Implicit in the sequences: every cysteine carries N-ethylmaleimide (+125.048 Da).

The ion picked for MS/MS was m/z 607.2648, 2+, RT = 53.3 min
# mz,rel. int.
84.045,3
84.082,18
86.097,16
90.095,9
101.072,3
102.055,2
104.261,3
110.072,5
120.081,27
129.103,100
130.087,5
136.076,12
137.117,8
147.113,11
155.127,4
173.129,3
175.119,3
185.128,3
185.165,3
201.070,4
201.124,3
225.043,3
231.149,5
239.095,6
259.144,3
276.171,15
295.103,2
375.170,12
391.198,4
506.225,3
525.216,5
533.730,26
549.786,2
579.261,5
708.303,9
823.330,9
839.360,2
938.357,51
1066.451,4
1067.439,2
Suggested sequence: FKDDEGFCK (near certain, 99%)
Mods: only the fixed ones | Chemical formula: C54H76N12O18S | Calculated mass: 1212.5121 Da | Precursor mass error: +2.4 ppm | Explained intensity: 75% | Species: Drosophila melanogaster | Observed mass: 1212.515 Da
Peak annotations:
- y1, 147.113
- y2, 375.170
- y4, 579.261
- y5, 708.303
- y6, 823.330
- y7, 938.357
- y8, 1066.451
- y8 2+, 533.730
- b2, 276.171
- b3, 391.198
- b4, 506.225
- b7, 839.360
- y1-H2O, 129.103
- y1-NH3, 130.087
- b2-NH3, 259.144
- imm E-H2O, 84.045
- imm K-NH3, 84.082
- imm E, 102.055
- imm F, 120.081

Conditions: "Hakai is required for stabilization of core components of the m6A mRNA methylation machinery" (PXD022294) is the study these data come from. Sample organism: Drosophila melanogaster. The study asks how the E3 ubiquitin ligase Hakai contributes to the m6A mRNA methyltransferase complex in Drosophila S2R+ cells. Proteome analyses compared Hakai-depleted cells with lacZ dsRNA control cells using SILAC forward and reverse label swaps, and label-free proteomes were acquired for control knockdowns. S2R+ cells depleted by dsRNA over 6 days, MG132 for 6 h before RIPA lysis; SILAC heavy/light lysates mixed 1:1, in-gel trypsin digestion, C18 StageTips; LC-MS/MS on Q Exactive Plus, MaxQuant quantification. Conditions of this sample: strain: S2R+; material: cells; silac mix: Hakai knockdown (heavy) vs lacZ control knockdown (light), forward. The protease here was trypsin. Acquisition details: instrument Q Exactive Plus, fragmentation HCD.